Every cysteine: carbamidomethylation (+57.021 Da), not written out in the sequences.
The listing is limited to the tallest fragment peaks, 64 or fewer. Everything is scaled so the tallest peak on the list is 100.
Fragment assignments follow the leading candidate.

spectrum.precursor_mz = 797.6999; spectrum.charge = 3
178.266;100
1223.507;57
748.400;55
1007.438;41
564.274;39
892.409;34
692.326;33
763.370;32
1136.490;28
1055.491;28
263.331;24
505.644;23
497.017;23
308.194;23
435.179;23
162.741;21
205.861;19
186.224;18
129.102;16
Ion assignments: y11 1223.507; y9 1007.438; y5 564.274; y8 892.409; y6 692.326; y7 763.370; y10 1136.490; b10 1055.491
Suggested sequence: EAKLDGPTENISEDEAQSSSQR
Conf.: fairly high
Also possible: nothing close
Formula: C95H155N29O43
Calculated mass: 2390.0834 Da
Intensity explained: 46%
Bond coverage: 8 of 21
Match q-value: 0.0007
Protein: La ribonucleoprotein 1B (Larp1b, F6U5V1)
Residues: 255-276
Protein's organism: Mus musculus
Order not fixed by the main ion series: E1-N10, S18-R22

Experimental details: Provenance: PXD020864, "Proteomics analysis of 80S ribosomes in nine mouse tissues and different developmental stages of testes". The biological source of the sample is Mus musculus. Conditions of this sample: material: testis; time: adult; extract: 80S ribosome (monosome) proteins. enzyme=trypsin. Acquisition details: instrument Orbitrap Fusion Lumos, fragmentation HCD.